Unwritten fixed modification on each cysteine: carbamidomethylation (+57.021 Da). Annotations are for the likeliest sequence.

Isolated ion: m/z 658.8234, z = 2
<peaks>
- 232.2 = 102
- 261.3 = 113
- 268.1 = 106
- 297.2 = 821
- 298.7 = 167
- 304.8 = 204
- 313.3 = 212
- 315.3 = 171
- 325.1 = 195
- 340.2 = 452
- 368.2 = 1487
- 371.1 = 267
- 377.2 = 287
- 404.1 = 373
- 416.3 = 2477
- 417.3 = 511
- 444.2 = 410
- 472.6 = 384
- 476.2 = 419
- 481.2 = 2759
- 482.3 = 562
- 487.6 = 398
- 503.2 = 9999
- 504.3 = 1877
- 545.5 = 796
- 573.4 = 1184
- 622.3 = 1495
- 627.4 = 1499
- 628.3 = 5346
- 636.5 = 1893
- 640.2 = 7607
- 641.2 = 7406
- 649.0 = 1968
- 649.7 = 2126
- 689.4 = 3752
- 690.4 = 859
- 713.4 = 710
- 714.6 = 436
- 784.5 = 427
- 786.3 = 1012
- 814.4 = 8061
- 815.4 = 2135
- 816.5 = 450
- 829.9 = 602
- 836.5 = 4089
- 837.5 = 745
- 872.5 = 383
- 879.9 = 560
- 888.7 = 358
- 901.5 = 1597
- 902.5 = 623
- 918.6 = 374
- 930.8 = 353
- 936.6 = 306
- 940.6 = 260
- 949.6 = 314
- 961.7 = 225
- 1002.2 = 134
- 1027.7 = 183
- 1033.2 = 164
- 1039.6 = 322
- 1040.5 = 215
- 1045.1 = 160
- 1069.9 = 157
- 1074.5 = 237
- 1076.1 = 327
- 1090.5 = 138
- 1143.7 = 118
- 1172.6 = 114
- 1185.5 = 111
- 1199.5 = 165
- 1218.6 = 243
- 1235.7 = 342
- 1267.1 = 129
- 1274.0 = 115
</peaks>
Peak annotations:
y2	232.2
b3	297.2
a4	340.2
b4	368.2
y4	416.3
y4+i	417.3
b5	481.2
b5+i	482.3
y5	503.2
y5+i	504.3
b6	628.3
p-H2O^2	649.7
y6	689.4
y6+i	690.4
b7	814.4
b7+i	815.4
y7	836.5
y7+i	837.5
b8	901.5
b8+i	902.5
y8	949.6
Likeliest peptide: (-17.03)-QANALFWSPSGR, probability 99%
Mods: cyclisation to pyroglutamate on the N-terminus
Calculated monoisotopic mass: 1315.6309 Da
Precursor error: +1.0 ppm
Share of listed intensity explained: 58%
Bond coverage: 7 of 11
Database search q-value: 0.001
Measured neutral mass: 1315.632 Da

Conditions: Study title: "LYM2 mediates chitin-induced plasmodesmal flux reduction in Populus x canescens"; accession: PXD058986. Sampled organism(s): Populus tremula x Populus alba. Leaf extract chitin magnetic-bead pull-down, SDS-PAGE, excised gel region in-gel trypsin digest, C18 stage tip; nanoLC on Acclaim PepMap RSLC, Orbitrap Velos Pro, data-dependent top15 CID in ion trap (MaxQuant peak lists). Sample details: strain: INRA 717-1B4; material: leaf; extract: chitin bead affinity pull-down, SDS-PAGE gel slice in-gel tryptic digest. Enzyme used for proteolysis: trypsin. The peptides were measured on LTQ Orbitrap Velos. Fragments were measured at unit resolution, so match them within 0.5 m/z.